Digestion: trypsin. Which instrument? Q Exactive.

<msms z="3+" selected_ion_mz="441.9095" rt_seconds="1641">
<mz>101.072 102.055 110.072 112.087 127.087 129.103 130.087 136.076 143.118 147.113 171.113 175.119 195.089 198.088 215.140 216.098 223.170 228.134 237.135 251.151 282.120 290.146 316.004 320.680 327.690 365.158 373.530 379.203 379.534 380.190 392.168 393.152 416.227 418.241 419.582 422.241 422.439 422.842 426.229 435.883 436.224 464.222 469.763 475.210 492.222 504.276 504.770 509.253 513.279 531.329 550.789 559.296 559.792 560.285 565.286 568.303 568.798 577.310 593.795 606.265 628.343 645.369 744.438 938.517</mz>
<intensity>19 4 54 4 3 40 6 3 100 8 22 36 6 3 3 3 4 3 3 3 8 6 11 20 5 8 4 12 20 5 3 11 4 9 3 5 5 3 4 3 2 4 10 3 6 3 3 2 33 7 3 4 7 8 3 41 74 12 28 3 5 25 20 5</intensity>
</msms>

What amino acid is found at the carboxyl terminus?
Arginine [R].

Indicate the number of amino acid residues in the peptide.
It has 12 residues.

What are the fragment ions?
[(175.119, "y1 +R"), (290.146, "y2 +D"), (418.241, "y3 +K"), (531.329, "y4 +L"), (645.369, "y5 +N"), (744.438, "y6 +V"), (938.517, "y8 +GH"), (469.763, "y8++"), (513.279, "y9++ +S"), (577.310, "y10++ +Q"), (171.113, "b2 +AV"), (628.343, "y5-NH3"), (504.276, "y9-H2O++"), (504.770, "y9-NH3++"), (568.303, "y10-H2O++"), (568.798, "y10-NH3++"), (143.118, "a2"), (195.089, "int GH"), (198.088, "int QS-H2O"), (216.098, "int QS"), (228.134, "int VQ"), (237.135, "int HV"), (282.120, "int SGH"), (101.072, "imm(Q)"), (110.072, "imm(H)"), (112.087, "imm(R-NH3)")]

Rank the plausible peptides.
AVQSGHVNLKDR
Confidence: 0.99

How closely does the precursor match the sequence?
Taking 441.9091 as the calculated m/z, the error equals +0.9 ppm.